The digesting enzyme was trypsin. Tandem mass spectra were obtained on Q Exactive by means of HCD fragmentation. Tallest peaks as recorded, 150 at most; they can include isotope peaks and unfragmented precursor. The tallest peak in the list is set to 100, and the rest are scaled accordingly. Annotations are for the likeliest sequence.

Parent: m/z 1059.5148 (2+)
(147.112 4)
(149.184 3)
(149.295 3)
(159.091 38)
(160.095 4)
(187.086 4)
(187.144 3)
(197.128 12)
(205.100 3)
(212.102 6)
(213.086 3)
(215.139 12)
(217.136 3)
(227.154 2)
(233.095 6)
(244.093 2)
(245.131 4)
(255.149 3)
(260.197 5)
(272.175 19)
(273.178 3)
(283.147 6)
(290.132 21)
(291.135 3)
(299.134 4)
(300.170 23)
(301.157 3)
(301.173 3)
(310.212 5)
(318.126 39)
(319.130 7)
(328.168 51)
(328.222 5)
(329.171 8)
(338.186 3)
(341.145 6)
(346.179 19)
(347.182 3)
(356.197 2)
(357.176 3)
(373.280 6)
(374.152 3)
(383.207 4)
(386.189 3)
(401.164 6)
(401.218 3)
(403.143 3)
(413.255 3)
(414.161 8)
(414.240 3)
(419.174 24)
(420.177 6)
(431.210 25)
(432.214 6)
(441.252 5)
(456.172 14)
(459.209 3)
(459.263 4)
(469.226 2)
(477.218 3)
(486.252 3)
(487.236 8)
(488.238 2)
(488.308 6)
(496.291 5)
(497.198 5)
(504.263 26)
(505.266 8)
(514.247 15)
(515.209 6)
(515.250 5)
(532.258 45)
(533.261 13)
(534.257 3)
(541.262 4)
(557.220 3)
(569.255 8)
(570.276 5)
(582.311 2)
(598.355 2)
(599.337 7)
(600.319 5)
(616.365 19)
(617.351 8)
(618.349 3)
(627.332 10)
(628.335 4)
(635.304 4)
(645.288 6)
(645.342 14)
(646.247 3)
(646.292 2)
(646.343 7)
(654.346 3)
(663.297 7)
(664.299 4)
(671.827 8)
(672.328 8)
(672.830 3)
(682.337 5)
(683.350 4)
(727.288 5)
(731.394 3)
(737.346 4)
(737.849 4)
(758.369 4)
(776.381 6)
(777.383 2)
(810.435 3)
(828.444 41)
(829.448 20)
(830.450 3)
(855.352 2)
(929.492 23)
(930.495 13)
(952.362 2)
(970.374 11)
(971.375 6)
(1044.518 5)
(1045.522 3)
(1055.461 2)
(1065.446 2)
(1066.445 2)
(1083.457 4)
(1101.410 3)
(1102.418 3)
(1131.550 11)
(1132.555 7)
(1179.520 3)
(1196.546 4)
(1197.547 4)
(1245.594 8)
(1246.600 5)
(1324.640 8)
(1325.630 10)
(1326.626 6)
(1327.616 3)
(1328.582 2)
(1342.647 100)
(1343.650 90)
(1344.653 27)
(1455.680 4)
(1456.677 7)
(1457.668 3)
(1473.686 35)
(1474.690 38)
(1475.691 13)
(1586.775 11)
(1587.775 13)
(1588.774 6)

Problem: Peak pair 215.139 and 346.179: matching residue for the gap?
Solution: With a residue mass of 131.040, methionine (M) matches the gap of 131.040.

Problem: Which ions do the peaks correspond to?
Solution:
| m/z | ion |
|---|---|
| 1342.647 | y(12)+ |
| 1343.650 | y(12)+ M+1 |
| 328.168 | b(3)-H2O+ |
| 532.258 | b(4)+ |
| 828.444 | y(7)+ |
| 318.126 | int(MW) |
| 1474.690 | y(13)+ M+1 |
| 159.091 | W immonium |
| 1473.686 | y(13)+ |
| 1344.653 | y(12)+ M+2 |
| 504.263 | a(4)+ |
| 431.210 | int(MWI) |
| 419.174 | int(TMW) |
| 929.492 | y(8)+ |
| 300.170 | int(WI) |
| 290.132 | int(MW-CO) |
| 829.448 | y(7)+ M+1 |
| 616.365 | y(5)+ |
| 346.179 | b(3)+ |
| 272.175 | int(WI-CO) |
| 514.247 | b(4)-H2O+ |
| 645.342 | b(5)+ |
| 456.172 | int(PDQD) |
| 1475.691 | y(13)+ M+2 |
| 1587.775 | y(14)+ M+1 |
| 533.261 | b(4)+ M+1 |
| 930.495 | y(8)+ M+1 |
| 197.128 | b(2)-H2O+ |
| 215.139 | b(2)+ |
| 1586.775 | y(14)+ |
| 1131.550 | y(10)+ |
| 627.332 | b(5)-H2O+ |
| 1325.630 | y(12)-NH3+ |
| 671.827 | y(12)++ |
| 569.255 | int(PDQDL) |
| 414.161 | int(PNSD) |
| 505.266 | a(4)+ M+1 |
| 617.351 | a(5)+ |
| 1324.640 | y(12)-H2O+ |
| 672.328 | y(12)++ M+1 |
| 1245.594 | y(11)+ |
| 329.171 | b(3)-H2O+ M+1 |
| 1132.555 | y(10)+ M+1 |
| 599.337 | y(5)-NH3+ |
| 319.130 | int(MW) M+1 |
| 646.343 | b(5)+ M+1 |
| 212.102 | int(PN) |
| 420.177 | int(TMW) M+1 |
| 341.145 | int(PDQ) |
| 401.164 | int(SDTP) |
| 488.308 | y(4)+ |
| 373.280 | y(3)+ |
| 1588.774 | y(14)+ M+2 |
| 432.214 | int(MWI) M+1 |
| 776.381 | b(6)+ |
| 1326.626 | y(12)-NH3+ M+1 |
| 515.209 | int(PNSDT) |
| 233.095 | int(TM) |
| 682.337 | int(PDQDLL) |
| 1246.600 | y(11)+ M+1 |
| 1044.518 | y(9)+ |
| 260.197 | y(2)+ |
| 515.250 | b(4)-H2O+ M+1 |
| 245.131 | int(IM) |
| 147.112 | y(1)+ |
| 758.369 | b(6)-H2O+ |
| 299.134 | int(PNS) |
| 160.095 | W immonium M+1 |
| 737.849 | y(13)++ M+1 |
| 628.335 | b(5)-H2O+ M+1 |
| 737.346 | y(13)++ |
| 1455.680 | y(13)-H2O+ |
| 618.349 | a(5)+ M+1 |
| 187.144 | a(2)+ |
| 301.173 | int(WI) M+1 |
| 291.135 | int(MW-CO) M+1 |
| 731.394 | y(6)+ |
| 217.136 | int(IM-CO) |
| 672.830 | y(12)++ M+2 |
| 273.178 | int(WI-CO) M+1 |
| 1045.522 | y(9)+ M+1 |
| 205.100 | int(TM-CO) |
| 830.450 | y(7)+ M+2 |
| 810.435 | y(7)-H2O+ |
| 213.086 | int(PD) |
| 347.182 | b(3)+ M+1 |
| 357.176 | int(QDL) |
| 777.383 | b(6)+ M+1 |
| 598.355 | y(5)-H2O+ |
| 244.093 | int(DQ) |

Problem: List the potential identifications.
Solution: LTMWIMPNSDTPDQDLLK (0.99)

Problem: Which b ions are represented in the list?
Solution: b2, b3, b4, b5 and b6.

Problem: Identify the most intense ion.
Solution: m/z 1342.647 corresponds to y(12)+, i.e. the last 12 residues (PNSDTPDQDLLK), charge 1+.

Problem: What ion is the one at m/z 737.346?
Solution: The peak at m/z 737.346 is the ion y(13)++, which here means the last 13 residues (MPNSDTPDQDLLK), charge 2+.